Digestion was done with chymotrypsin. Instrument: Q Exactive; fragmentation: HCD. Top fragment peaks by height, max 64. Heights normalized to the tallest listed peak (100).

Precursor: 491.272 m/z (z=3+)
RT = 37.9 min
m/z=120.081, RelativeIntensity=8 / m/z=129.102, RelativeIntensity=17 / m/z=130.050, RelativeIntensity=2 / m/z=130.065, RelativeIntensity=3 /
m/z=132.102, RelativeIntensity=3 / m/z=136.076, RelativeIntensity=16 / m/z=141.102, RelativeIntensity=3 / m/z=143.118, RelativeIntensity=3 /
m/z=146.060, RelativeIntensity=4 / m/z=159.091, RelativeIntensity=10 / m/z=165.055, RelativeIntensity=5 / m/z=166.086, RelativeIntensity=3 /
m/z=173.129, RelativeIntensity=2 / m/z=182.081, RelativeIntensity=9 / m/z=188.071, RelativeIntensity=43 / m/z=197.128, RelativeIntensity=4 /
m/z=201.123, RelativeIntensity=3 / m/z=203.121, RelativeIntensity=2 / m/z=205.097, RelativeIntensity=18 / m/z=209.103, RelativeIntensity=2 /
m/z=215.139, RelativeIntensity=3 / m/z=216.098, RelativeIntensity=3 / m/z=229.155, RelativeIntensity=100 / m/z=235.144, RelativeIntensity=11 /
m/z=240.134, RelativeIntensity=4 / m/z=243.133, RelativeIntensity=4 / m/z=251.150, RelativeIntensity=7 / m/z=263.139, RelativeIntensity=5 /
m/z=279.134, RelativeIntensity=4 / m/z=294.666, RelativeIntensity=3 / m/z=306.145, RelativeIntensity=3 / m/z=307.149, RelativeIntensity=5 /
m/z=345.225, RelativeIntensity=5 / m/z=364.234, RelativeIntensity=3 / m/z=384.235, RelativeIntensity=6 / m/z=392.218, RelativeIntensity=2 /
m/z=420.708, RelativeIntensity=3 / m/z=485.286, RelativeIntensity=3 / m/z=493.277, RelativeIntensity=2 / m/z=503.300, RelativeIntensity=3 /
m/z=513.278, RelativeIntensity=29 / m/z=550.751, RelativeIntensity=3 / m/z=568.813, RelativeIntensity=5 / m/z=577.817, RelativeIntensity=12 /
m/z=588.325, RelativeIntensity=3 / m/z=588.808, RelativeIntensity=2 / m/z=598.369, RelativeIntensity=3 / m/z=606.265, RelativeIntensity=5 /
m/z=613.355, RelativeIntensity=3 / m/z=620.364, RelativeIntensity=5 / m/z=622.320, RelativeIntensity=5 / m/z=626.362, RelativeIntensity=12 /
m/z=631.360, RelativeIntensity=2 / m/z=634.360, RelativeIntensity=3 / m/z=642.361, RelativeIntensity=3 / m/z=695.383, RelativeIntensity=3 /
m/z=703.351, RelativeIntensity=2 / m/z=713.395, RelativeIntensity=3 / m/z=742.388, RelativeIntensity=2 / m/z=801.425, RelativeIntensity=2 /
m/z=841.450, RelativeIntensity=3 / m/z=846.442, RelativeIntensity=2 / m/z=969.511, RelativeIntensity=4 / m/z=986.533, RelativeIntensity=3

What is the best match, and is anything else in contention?
- RNLEISQQKGIW (confident, 99%)

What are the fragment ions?
immonium W 159.09, y1 205.10, b3 384.24, y4-H2O 485.29, y4 503.30, b4 513.28, b10-H2O(2+) 568.81, b10(2+) 577.82, a5 598.37, b5 626.36, y5 631.36, b11(2+) 634.36, b6-H2O 695.38, b6 713.40, y6-NH3 742.39, b7 841.45, y7 846.44, b8 969.51

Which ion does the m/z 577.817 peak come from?
The ion b10(2+) accounts for m/z 577.817: the first 10 residues (RNLEISQQKG), charge 2+.